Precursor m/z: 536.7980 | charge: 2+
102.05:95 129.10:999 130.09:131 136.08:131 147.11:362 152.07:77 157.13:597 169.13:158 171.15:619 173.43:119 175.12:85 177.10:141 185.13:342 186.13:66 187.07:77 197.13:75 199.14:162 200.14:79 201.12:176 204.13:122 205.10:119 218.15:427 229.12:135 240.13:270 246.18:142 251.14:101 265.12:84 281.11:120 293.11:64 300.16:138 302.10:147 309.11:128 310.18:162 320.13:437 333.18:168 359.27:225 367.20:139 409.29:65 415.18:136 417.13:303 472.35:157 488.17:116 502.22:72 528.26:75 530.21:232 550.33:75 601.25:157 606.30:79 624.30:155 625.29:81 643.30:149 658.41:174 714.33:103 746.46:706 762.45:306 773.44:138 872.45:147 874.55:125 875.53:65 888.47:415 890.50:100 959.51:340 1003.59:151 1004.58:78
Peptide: IADDGEILVK
Certainty: 0.99
Also possible: n/a
Modified residues: none | Precursor mass error: +0.2 ppm | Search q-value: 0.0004 | Protein's organism: Fusobacterium nucleatum | Residues the ladder does not order: G5-E6
Fragment ions: y1 147.11, y2 246.18, y3 359.27, y4 472.35, y6 658.41, y7 773.44, y8 888.47, y9 959.51, b2 185.13, b3 300.16, b4 415.18, b6 601.25, b7 714.33, y1-H2O 129.10, y1-NH3 130.09, a2 157.13, internal-ADD 302.10, internal-DDGE 417.13, imm. E 102.05

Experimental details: Species sampled: Fusobacterium nucleatum subsp. nucleatum ATCC 23726. Sample details: strain: ATCC 23726. Proteins were subjected to digestion with trypsin. Acquisition details: instrument Orbitrap Fusion, fragmentation HCD.